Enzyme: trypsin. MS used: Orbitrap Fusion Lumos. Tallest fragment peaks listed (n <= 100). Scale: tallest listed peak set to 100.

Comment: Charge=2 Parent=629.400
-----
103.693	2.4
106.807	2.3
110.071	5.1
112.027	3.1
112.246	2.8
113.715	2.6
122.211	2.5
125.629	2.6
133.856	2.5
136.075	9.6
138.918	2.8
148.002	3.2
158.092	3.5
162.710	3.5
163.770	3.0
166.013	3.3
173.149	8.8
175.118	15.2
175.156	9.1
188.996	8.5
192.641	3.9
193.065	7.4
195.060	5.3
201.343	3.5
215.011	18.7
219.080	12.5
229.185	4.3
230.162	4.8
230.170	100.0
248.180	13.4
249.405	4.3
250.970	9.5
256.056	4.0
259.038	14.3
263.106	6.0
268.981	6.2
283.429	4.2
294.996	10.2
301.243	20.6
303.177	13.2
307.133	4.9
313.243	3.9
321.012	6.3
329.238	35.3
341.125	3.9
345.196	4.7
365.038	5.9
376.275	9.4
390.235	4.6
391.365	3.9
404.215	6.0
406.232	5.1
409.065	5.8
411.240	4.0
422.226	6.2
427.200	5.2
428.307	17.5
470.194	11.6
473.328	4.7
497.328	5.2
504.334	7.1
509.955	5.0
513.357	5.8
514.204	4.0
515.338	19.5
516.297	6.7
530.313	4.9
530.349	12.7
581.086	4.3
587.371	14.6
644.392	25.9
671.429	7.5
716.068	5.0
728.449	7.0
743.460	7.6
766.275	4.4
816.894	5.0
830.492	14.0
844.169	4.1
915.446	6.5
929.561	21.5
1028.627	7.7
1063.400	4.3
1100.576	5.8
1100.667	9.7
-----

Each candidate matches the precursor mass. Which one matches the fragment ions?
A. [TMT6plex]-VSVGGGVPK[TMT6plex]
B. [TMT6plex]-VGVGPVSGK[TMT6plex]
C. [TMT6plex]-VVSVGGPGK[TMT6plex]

Selected: C, [TMT6plex]-VVSVGGPGK[TMT6plex]. b and y ions matched in the spectrum: 6 for A, 3 for B and 12 for C.

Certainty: 0.99
Fragment matches:
| m/z | ion |
|---|---|
| 230.170 | tag ion |
| 301.243 | a1 |
| 329.238 | b1 |
| 376.275 | y1 |
| 428.307 | b2 |
| 497.328 | b3-H2O |
| 515.338 | b3 |
| 530.349 | y3 |
| 587.371 | y4 |
| 644.392 | y5 |
| 671.429 | b5 |
| 728.449 | b6 |
| 743.460 | y6 |
| 830.492 | y7 |
| 929.561 | y8 |